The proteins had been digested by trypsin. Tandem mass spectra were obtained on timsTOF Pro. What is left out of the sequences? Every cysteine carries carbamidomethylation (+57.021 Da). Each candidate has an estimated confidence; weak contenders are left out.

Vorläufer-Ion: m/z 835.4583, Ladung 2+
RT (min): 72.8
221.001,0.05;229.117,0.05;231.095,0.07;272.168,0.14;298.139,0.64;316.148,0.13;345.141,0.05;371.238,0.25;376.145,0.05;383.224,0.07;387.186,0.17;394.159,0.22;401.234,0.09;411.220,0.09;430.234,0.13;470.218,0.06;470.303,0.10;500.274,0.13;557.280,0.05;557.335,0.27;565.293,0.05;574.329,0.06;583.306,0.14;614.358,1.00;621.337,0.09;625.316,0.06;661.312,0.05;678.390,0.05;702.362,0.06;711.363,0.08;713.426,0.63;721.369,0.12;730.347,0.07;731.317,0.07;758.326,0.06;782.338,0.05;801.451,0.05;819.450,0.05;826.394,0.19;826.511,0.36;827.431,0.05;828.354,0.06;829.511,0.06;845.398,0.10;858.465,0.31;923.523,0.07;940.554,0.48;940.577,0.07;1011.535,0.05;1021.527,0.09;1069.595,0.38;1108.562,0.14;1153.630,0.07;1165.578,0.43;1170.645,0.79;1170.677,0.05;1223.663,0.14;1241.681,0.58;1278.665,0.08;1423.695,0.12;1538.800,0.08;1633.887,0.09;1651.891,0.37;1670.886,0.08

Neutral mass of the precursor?
1668.902 Da = 2 × (m/z − 1.00728).

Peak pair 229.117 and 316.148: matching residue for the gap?
The gap is 87.031, which matches serine (S), residue mass 87.032.

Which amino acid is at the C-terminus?
Arginine, symbol R.

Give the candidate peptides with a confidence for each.
IDSIATENLVGSVVPR
Estimated probability: 99%
Other possibilities: none in contention

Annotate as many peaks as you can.
272.168 y_2, 371.238 y_3, 470.303 y_4, 557.335 y_5, 614.358 y_6, 713.426 y_7, 826.511 y_8, 940.554 y_9, 1069.595 y_10, 1170.645 y_11, 1241.681 y_12, 621.337 y_12²⁺, 229.117 b_2, 316.148 b_3, 500.274 b_5, 730.347 b_7, 923.523 y_9-NH3, 1153.630 y_11-NH3, 1223.663 y_12-H2O, 1538.800 y_15-H2O, 298.139 b_3-H2O, 411.220 b_4-H2O, 583.306 b_6-H2O, 826.394 b_8-H2O, 702.362 a_7, 231.095 internal-TE, 345.141 internal-TEN, 383.224 internal-SVVP, 387.186 internal-DSIA

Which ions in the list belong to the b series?
b2, b3, b5 and b7.